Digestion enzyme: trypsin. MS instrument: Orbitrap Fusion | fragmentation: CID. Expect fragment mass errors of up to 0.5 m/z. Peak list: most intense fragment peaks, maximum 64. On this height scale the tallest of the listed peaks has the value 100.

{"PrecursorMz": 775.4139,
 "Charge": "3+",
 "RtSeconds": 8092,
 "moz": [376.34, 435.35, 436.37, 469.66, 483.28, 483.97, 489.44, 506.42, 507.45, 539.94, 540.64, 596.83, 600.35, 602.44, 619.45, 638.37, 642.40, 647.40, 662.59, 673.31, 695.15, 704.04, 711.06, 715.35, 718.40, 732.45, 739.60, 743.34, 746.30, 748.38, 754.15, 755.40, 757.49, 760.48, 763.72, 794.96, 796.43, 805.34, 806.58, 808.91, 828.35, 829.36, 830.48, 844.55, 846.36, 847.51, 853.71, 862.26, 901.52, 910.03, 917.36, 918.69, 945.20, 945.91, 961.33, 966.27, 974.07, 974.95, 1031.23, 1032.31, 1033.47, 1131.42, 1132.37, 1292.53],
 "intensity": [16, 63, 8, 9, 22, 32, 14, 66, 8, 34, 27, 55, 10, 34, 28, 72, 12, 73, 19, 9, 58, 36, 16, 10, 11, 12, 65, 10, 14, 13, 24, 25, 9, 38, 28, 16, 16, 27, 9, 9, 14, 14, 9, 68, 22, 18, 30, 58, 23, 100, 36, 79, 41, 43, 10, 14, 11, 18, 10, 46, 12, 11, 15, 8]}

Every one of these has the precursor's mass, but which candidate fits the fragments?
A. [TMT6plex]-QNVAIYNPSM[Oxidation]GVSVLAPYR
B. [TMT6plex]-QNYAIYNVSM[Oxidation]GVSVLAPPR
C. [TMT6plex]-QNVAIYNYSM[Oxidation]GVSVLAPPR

Option A. How many b and y ions match? 12 for A, 1 for B and 7 for C.

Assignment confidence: secure
Assigned peaks: b(15)++ 910.03, b(6) 918.69, b(14)-H2O++ 844.55, y(4) 506.42, y(3) 435.35, b(16)++ 945.91, b(12)++ 760.48, y(13)++ 704.04, b(14)++ 853.71, y(5) 619.45, b(5) 755.40, b(11)++ 711.06, b(13)-H2O++ 794.96, b(4) 642.40, y(6) 718.40, y(3) isotope 436.37, y(4) isotope 507.45